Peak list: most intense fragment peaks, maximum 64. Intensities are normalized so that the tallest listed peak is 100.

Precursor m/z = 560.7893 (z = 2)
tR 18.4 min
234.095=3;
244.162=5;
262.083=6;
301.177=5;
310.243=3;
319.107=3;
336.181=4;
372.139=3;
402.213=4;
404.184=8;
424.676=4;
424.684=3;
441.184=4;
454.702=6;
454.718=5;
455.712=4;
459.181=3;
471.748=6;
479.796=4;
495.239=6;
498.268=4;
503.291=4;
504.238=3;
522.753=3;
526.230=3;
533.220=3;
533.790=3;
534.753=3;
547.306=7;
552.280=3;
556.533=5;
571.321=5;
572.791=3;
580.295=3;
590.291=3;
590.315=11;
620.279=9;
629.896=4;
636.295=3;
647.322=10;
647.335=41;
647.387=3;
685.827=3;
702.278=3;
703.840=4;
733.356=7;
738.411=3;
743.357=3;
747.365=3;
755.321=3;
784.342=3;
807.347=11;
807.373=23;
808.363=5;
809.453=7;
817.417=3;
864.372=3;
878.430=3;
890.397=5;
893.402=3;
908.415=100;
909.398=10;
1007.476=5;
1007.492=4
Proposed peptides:
#1 LVTC[Carbamidomethyl]GSTTGPK (99%)
Chemical formula: C46H81N13O17S
Intensity explained: 52%
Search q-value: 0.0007
From protein: Acryloyl-coenzyme A reductase (NEF87_000328, A0ABY6HL51)
Protein positions: 263-273
Species: Candidatus Lokiarchaeum
Measured neutral mass: 1119.564 Da
Stretches of unproven order: T7-G9, P10-K11
Labelled peaks:
244.162  y2+
262.083  int. TC[Carbamidomethyl]
319.107  int. TC[Carbamidomethyl]G
404.184  y8++
454.718  y9++
495.239  y10-H2O++
503.291  y5+
504.238  y10++
552.280  precursor-NH3++
590.315  y6+
647.335  y7+
807.373  y8+
890.397  y9-H2O+
908.415  y9+
1007.476  y10+

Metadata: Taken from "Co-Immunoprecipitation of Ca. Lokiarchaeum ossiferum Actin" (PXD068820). Organism(s): Candidatus Lokiarchaeum ossiferum. Sample details: material: formaldehyde-crosslinked cell lysate; treatment: anti-Lokiactin antibody pull-down; extract: immunoprecipitation, on-bead digest. The protease used was trypsin. Measured on timsTOF HT.